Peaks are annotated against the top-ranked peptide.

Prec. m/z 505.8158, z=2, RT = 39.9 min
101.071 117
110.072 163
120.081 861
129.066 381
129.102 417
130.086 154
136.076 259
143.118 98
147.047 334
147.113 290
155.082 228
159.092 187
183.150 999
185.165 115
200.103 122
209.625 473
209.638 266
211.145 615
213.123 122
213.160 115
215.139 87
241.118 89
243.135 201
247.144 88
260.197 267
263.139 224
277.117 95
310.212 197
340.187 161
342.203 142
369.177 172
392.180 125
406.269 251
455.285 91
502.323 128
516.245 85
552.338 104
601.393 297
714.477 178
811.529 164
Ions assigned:
* 147.11 = y1 +K
* 260.20 = y2 +L
* 502.32 = y4 +LE
* 601.39 = y5 +V
* 714.48 = y6 +I
* 811.53 = y7 +P
* 406.27 = y7++
* 129.07 = b2 +AG
* 200.10 = b3 +A
* 129.10 = y1-H2O
* 130.09 = y1-NH3
* 101.07 = a2
* 310.21 = int(PIV)
* 342.20 = int(VLE)
* 455.29 = int(IVLE)
* 552.34 = int(PIVLE)
Shortlist:
1. AGAPIVLELK (confidence 99%)
Mods: none; Formula: C47H83N11O13; Monoisotopic mass: 1009.6172 Da; Mass error: -0.1 ppm; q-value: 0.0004; Measured neutral mass: 1009.617 Da

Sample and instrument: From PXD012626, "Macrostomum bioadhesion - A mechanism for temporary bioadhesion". Derived from Macrostomum lignano. The peptides come from proteins digested with trypsin. Fragment spectra were generated by HCD and measured on Q Exactive.